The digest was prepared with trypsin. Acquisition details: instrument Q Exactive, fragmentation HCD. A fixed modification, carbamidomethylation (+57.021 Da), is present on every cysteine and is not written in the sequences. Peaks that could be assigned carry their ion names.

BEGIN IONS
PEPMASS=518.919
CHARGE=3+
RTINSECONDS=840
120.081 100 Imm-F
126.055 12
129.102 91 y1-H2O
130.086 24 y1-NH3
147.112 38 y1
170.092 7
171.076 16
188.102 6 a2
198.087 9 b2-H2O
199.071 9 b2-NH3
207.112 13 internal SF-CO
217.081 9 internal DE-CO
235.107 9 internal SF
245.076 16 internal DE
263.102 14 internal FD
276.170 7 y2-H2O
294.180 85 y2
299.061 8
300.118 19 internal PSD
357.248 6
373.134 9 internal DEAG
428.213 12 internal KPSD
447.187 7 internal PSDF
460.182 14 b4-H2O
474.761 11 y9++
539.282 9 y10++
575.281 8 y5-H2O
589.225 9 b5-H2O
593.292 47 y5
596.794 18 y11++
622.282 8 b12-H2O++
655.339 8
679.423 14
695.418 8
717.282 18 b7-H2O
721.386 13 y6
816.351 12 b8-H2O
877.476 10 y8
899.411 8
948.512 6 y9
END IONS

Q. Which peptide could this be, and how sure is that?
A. QSFDEAGVKPSDFK (prob. 99%)

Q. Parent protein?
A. Phenylacetate--CoA ligase (Cthe_2792, A3DJ62, Acetivibrio thermocellus), residues 43 to 56.

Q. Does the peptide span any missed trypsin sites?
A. No.

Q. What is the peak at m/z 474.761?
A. mz=474.761; ion=y9++; description=the last 9 residues (AGVKPSDFK), charge 2+

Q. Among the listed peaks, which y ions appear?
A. y1, y2, y5, y6, y8, y9, y10 and y11.